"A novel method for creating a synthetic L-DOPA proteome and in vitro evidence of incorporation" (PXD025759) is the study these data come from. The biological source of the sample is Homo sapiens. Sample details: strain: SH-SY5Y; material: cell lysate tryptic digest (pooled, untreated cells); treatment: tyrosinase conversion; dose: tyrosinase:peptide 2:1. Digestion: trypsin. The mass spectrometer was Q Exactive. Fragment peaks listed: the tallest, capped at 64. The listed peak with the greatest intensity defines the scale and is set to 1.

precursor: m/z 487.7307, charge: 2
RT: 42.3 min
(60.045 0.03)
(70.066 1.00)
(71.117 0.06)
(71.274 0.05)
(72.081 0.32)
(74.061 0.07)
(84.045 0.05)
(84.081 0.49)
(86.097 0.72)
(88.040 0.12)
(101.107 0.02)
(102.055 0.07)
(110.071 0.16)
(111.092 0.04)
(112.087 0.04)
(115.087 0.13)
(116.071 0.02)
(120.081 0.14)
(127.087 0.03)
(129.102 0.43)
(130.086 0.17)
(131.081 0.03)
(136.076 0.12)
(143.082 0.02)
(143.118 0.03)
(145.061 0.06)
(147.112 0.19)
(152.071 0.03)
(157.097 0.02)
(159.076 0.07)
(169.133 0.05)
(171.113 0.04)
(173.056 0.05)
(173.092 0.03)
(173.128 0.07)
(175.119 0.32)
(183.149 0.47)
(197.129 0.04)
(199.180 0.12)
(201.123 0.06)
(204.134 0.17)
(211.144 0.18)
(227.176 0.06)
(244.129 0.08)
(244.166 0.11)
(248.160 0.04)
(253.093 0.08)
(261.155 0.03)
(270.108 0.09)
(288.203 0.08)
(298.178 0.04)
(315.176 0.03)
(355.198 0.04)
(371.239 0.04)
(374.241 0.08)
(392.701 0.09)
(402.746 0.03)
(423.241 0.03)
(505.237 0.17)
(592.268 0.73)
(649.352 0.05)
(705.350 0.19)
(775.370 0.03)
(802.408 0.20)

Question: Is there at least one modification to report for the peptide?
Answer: No modifications to list.

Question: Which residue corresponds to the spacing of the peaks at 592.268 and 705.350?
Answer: The difference is 113.082, which corresponds to leucine or isoleucine (L/I), residue mass 113.084.

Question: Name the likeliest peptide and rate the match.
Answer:
#1 GDPLSGASDR	99%

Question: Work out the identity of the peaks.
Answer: 60.045: imm(S), 70.066: imm(P), 86.097: imm(L/I), 88.040: imm(D), 112.087: imm(R-NH3), 131.081: internal AS-CO, 145.061: a2+, 159.076: internal AS, 173.056: b2+, 173.128: internal LS-CO, 175.119: y1+, 183.149: internal PL-CO, 201.123: internal LS, 211.144: internal PL, 270.108: b3+, 298.178: internal PLS, 355.198: internal PLSG, 392.701: y8-H2O++, 505.237: y5+, 592.268: y6+, 705.350: y7+, 802.408: y8+

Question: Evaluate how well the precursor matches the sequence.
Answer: Calculation gives m/z 487.7305, hence an error of +0.4 ppm.